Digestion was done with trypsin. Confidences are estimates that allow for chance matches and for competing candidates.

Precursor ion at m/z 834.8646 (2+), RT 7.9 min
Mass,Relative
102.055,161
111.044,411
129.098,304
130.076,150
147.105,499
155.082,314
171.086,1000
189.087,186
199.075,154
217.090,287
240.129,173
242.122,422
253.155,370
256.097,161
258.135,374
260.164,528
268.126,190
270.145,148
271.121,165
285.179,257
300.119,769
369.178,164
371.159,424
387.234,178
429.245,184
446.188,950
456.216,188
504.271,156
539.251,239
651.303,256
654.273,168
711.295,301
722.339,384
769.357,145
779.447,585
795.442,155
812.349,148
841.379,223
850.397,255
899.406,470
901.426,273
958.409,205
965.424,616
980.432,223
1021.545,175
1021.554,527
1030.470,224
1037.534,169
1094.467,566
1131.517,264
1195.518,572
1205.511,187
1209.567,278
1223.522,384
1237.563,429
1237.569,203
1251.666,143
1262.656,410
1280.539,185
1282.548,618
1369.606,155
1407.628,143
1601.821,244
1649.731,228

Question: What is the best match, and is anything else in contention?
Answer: IGSESTEDQAM(+15.99)EDIK, probability 0.99

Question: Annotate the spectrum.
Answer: 1282.548 -> y11, 965.424 -> y8, 1195.518 -> y10, 1094.467 -> y9, 722.339 -> y6, 901.426 -> y8-CH4SO, 1131.517 -> y10-CH4SO, 651.303 -> y5, 850.397 -> y7, 1030.470 -> y9-CH4SO, 369.178 -> b4-H2O, 102.055 -> E immonium, 504.271 -> y4